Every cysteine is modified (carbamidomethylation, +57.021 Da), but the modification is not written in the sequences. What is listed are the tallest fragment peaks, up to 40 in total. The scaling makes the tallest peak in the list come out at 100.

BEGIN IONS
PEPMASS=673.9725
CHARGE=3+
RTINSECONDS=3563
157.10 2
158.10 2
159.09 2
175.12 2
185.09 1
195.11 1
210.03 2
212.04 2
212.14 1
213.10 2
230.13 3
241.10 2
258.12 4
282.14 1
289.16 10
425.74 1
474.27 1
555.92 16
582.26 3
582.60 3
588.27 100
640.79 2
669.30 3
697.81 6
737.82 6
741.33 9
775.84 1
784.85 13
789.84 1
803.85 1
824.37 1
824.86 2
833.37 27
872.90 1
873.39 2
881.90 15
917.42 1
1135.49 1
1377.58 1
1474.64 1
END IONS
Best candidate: WAPPSSGGGGASGGGYRNDGGR (high)
Modifications: none | Mass error: +0.7 ppm | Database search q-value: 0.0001 | Order not fixed by the main ion series: G9-D19
Assigned peaks: {"588.27": "y20^3+", "833.37": "y19^2+", "555.92": "y19^3+", "881.90": "y20^2+", "784.85": "y18^2+", "289.16": "y3", "741.33": "y17^2+", "697.81": "y16^2+", "258.12": "b2", "669.30": "y15^2+", "230.13": "a2", "159.09": "immonium W", "824.86": "y19-17^2+", "640.79": "y14^2+", "873.39": "y20-17^2+", "175.12": "y1", "157.10": "PS-28 internal", "195.11": "PP internal", "1377.58": "y16-17", "872.90": "y20-18^2+", "917.42": "y21^2+", "824.37": "y19-18^2+", "185.09": "PS internal", "282.14": "PPS internal", "775.84": "y18-18^2+"}

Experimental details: Sampled organism(s): Arabidopsis thaliana. The enzyme used for digestion was trypsin. Spectra were acquired on Q Exactive.